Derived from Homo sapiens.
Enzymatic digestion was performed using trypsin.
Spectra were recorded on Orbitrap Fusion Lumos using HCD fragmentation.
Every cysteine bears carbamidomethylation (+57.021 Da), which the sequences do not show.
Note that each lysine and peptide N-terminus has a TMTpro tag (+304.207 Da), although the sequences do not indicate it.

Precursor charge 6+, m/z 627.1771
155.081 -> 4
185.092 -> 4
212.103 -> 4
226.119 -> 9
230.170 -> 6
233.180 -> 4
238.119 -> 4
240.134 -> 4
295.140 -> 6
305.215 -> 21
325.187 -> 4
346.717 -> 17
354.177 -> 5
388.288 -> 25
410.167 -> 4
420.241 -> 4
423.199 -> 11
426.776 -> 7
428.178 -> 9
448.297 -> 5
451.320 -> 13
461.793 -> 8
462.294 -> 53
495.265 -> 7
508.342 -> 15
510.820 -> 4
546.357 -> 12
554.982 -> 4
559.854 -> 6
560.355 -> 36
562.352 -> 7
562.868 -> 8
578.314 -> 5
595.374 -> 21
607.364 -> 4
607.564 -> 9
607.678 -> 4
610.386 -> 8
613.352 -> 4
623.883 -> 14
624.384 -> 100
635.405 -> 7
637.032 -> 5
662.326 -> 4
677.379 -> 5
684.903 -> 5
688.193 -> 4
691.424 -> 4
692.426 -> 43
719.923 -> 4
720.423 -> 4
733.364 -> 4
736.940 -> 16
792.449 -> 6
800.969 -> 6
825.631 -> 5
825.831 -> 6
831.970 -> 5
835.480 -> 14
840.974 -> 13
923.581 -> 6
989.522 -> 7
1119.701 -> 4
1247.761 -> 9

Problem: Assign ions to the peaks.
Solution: 451.32 [y1], 508.34 [y2], 595.37 [y3], 692.43 [y4], 346.72 [y4++], 562.87 [y5++], 684.90 [y7++], 792.45 [y10++], 840.97 [y11++], 420.24 [b1], 426.78 [b2++], 923.58 [b3], 462.29 [b3++], 510.82 [b4++], 1119.70 [b5], 560.36 [b5++], 1247.76 [b6], 624.38 [b6++], 736.94 [b8++], 800.97 [b9++], 831.97 [y11-H2O++], 835.48 [b10-H3PO4++], 155.08 [internal PG], 185.09 [internal PS], 212.10 [internal PGG], 226.12 [internal QP], 240.13 [internal PAA], 325.19 [internal PVQ], 354.18 [internal QPQ], 428.18 [internal PGGTD], 562.35 [internal EK], 677.38 [internal DEK], 305.22 [intact tag]

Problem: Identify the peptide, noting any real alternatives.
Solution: DKAPVQPQQS(ph)PAAAPGGTDEKPSGK
P(correct): 99%

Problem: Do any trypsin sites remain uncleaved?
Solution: 1: after K2.